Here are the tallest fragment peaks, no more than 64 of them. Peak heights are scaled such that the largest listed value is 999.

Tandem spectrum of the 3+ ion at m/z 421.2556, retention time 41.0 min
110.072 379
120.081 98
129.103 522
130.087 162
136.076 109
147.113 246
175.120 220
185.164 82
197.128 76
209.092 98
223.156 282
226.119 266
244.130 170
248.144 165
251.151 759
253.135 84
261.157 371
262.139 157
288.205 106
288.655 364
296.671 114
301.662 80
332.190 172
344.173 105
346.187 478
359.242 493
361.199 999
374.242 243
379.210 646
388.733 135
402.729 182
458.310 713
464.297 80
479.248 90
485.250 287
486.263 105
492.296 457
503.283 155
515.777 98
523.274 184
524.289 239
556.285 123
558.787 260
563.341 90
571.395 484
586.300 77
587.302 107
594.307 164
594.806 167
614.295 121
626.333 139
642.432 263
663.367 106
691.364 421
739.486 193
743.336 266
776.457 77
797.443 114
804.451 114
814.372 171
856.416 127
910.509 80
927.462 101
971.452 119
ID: HRQTPALVALR
Confidence: high, 99%
Mods: none
Formula: C55H96N20O14
Monoisotopic mass: 1260.7415 Da
Bond coverage: 7 of 10
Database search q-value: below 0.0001
Annotation:
110.072 379 imm(H)
120.081 98 ?
129.103 522 ?
130.087 162 ?
136.076 109 ?
147.113 246 ?
175.120 220 y1
185.164 82 ?
197.128 76 ?
209.092 98 ?
223.156 282 ?
226.119 266 ?
244.130 170 ?
248.144 165 ?
251.151 759 ?
253.135 84 b4-H2O++
261.157 371 ?
262.139 157 b4++
288.205 106 y2
288.655 364 ?
296.671 114 ?
301.662 80 b5-H2O++
332.190 172 ?
344.173 105 ?
346.187 478 b6++
359.242 493 y3
361.199 999 ?
374.242 243 ?
379.210 646 ?
388.733 135 ?
402.729 182 b7++
458.310 713 y4
464.297 80 ?
479.248 90 ?
485.250 287 ?
486.263 105 ?
492.296 457 ?
503.283 155 ?
515.777 98 ?
523.274 184 b4
524.289 239 ?
556.285 123 ?
558.787 260 ?
563.341 90 ?
571.395 484 y5
586.300 77 ?
587.302 107 ?
594.307 164 ?
594.806 167 ?
614.295 121 ?
626.333 139 ?
642.432 263 y6
663.367 106 a6
691.364 421 b6
739.486 193 y7
743.336 266 ?
776.457 77 a7
797.443 114 ?
804.451 114 b7
814.372 171 ?
856.416 127 ?
910.509 80 ?
927.462 101 ?
971.452 119 ?
Probable co-eluting peptide: HLQLAVRNDEELNK, 4+, precursor 420.48. Ions: y1 = 147.113, b2 = 251.151, y2 = 261.157, y3 = 374.242, b3 = 379.210, b4 = 492.296, y4 = 503.283

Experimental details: Enzymatic digestion was performed using trypsin. Precursors were fragmented using HCD; instrument: Orbitrap Fusion Lumos.